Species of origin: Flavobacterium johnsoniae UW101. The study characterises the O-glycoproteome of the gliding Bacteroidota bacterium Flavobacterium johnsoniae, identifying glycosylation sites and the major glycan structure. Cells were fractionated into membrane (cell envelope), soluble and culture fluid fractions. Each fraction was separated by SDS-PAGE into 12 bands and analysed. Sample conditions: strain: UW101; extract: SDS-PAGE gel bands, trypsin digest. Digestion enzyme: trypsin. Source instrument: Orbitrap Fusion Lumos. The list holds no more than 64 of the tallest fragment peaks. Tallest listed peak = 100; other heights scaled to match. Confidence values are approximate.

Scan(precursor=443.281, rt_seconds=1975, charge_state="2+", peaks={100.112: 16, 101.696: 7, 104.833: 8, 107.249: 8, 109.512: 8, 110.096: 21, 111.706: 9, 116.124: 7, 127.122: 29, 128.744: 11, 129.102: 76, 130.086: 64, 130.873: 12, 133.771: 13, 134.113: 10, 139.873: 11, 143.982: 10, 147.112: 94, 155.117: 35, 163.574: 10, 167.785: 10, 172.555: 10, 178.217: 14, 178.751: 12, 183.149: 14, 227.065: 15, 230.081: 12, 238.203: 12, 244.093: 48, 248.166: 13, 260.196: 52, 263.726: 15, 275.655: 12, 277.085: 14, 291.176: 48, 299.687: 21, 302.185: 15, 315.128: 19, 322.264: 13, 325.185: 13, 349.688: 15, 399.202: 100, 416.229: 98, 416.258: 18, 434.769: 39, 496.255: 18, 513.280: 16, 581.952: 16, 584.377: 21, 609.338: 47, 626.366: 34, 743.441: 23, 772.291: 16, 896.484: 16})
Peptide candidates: {"[Delta:H(2)C(2)]-KFNPILK": 0.75, "[Delta:H(2)C(2)]-KFNPLLK": 0.15}
Leucine and isoleucine cannot be told apart here.
Observed mass: 884.547 Da
Annotated peaks (top candidate): 147.112 y1; 260.196 y2; 584.377 y5; 155.117 b1; 302.185 b2; 416.229 b3; 513.280 b4; 626.366 b5; 129.102 y1-H2O; 130.086 y1-NH3; 399.202 b3-NH3; 496.255 b4-NH3; 609.338 b5-NH3; 127.122 a1; 434.769 p-NH3 2+; 325.185 NPI internal